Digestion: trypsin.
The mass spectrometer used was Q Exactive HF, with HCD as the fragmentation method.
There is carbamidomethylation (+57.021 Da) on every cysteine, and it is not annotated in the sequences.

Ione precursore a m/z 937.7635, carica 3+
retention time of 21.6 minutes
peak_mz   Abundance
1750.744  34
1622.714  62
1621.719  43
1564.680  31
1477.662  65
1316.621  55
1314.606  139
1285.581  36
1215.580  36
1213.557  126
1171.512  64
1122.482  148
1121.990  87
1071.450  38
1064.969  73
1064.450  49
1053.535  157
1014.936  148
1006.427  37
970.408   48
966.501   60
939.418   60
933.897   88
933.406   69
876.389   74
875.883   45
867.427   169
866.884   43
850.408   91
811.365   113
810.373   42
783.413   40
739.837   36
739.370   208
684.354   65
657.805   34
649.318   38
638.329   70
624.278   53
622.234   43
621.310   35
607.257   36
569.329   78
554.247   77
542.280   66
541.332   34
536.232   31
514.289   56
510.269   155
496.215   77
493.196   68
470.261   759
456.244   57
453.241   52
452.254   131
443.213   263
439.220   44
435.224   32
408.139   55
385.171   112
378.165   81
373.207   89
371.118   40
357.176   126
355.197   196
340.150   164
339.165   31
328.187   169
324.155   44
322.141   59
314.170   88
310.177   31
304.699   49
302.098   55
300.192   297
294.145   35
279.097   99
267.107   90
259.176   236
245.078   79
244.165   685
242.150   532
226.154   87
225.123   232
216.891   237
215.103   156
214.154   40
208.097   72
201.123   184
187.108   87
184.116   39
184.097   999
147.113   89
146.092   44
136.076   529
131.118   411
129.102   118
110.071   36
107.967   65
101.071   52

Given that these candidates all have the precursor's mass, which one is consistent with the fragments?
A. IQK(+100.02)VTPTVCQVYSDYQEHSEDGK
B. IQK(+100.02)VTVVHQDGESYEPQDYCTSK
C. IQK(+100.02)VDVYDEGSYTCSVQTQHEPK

Option: C; peptide: IQK(+100.02)VDVYDEGSYTCSVQTQHEPK.

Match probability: 0.99
Identified fragments:
147.113	y1
244.165	y2
373.207	y3
187.108	y3++
510.269	y4
638.329	y5
739.370	y6
867.427	y7
966.501	y8
1053.535	y9
1213.557	y10
1314.606	y11
657.805	y11++
1477.662	y12
1564.680	y13
1621.719	y14
811.365	y14++
1750.744	y15
875.883	y15++
933.406	y16++
1014.936	y17++
1064.450	y18++
1121.990	y19++
1171.512	y20++
1285.581	y21++
242.150	b2
470.261	b3
569.329	b4
684.354	b5
783.413	b6
129.102	y1-H2O
226.154	y2-H2O
355.197	y3-H2O
621.310	y5-NH3
850.408	y7-NH3
866.884	y15-H2O++
1006.427	y17-NH3++
225.123	b2-NH3
452.254	b3-H2O
453.241	b3-NH3
1316.621	b11-H2O
214.154	a2
541.332	a4
215.103	internal-VD
245.078	internal-DE
267.107	internal-HE
279.097	internal-YD
300.192	internal-K(+100.02)V-CO
302.098	internal-DEG
314.170	internal-VDV
328.187	internal-K(+100.02)V
357.176	internal-QK(+100.02)
378.165	internal-DVY
408.139	internal-YDE
443.213	internal-K(+100.02)VD
456.244	internal-QK(+100.02)V
496.215	internal-TQHE
542.280	internal-K(+100.02)VDV
101.071	Q immonium
110.071	H immonium
136.076	Y immonium
876.389	y15++ isotope
1122.482	y19++ isotope
1622.714	y14 isotope